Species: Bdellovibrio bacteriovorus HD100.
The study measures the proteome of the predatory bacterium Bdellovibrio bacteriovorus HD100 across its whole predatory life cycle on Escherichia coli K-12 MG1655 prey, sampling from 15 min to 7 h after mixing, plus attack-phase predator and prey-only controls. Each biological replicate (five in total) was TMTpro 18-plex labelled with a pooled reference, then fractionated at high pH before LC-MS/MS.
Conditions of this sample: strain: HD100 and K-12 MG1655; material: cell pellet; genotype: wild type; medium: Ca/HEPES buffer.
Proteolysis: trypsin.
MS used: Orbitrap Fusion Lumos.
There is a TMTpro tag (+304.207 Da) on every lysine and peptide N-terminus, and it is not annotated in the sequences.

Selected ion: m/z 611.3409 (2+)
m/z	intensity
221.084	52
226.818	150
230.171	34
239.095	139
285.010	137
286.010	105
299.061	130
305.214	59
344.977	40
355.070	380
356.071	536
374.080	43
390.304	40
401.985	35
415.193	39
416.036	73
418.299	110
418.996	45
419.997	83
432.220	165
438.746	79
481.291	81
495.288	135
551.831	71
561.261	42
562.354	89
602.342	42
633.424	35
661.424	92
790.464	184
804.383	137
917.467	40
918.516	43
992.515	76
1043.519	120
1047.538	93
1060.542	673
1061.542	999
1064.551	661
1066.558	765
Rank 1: LGSVEQER
Est. probability: 90%
PTMs: only the fixed ones | Chemical formula: C45[13C]7H89N13[15N]2O18 | Monoisotopic mass: 1220.6686 Da | Mass error: -1.1 ppm | Matched intensity: 16% | Cleavages seen: 5 of 7 | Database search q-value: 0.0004 | Protein match: Uncharacterized protein (Bd0895, Q6MPG0) | Residues: 334-341 | Residues whose order the peaks leave open: G2-S3, E7-R8
Explained peaks:
- 305.214: intact tag
- 390.304: a_1+
- 415.193: y_3-NH3+
- 418.299: b_1+
- 432.220: y_3+
- 561.261: y_4+
- 562.354: b_3+
- 602.342: precursor-H2O++
- 633.424: a_4+
- 661.424: b_4+
- 790.464: b_5+
- 804.383: y_7+
- 918.516: b_6+